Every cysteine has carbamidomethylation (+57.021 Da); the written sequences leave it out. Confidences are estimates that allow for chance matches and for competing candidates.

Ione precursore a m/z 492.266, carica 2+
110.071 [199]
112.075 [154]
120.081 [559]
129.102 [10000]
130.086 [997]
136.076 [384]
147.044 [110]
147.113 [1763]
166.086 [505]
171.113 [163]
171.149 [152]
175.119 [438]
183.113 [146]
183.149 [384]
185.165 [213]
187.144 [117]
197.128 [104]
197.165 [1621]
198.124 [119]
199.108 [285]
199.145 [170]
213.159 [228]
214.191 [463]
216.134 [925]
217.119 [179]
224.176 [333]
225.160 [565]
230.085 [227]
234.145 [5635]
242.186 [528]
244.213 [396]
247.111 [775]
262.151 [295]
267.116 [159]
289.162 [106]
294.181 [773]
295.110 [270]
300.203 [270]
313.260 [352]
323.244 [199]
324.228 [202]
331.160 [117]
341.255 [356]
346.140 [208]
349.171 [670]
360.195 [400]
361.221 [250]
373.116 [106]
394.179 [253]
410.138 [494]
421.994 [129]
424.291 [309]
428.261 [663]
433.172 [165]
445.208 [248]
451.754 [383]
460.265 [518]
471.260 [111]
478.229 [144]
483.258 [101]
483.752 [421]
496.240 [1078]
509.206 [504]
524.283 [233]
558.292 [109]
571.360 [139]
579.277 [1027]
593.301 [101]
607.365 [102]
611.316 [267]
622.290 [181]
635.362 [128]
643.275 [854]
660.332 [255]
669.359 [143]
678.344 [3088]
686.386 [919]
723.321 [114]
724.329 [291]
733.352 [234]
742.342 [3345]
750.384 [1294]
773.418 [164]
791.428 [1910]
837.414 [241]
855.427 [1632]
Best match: KIVM(ox)FDSK
How sure: 0.99
Monoisotopic mass: 982.5158 Da | Matched intensity: 81% | Cleavages seen: 7 of 7
Ion assignments:
y1 147.11
y2 234.15
y3 349.17
y4 496.24
y5 643.28
y6 742.34
y7 855.43
b2 242.19
b3 341.26
b5 635.36
b6 750.38
b7 837.41
y1-H2O 129.10
y1-NH3 130.09
y2-H2O 216.13
y2-NH3 217.12
y3-H2O 331.16
y4-H2O 478.23
y5-CH4SO 579.28
y6-CH4SO 678.34
y6-H2O 724.33
y7-CH4SO 791.43
b2-H2O 224.18
b2-NH3 225.16
b3-H2O 323.24
b3-NH3 324.23
b4-CH4SO 424.29
b4-NH3 471.26
b5-CH4SO 571.36
b6-CH4SO 686.39
b6-NH3 733.35
b7-CH4SO 773.42
a2 214.19
a3 313.26
a5 607.37
parent-CH4SO^2 460.27
parent-H2O^2 483.26
parent-NH3^2 483.75
IV-CO internal 185.17
IV internal 213.16
VM(ox) internal 247.11
M(ox)F-CO internal 267.12
M(ox)F internal 295.11
IVM(ox) internal 360.20
VM(ox)F internal 394.18
M(ox)FD internal 410.14
VM(ox)FD internal 509.21
Imm-F 120.08

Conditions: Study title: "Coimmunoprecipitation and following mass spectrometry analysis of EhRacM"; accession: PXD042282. Sample from Entamoeba histolytica HM-1:IMSS. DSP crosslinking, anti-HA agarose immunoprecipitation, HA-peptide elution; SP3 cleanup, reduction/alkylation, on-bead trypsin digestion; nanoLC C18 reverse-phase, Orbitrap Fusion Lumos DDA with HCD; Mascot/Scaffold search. The proteins underwent trypsin digestion. The mass spectrometer used for acquisition was Orbitrap Fusion Lumos.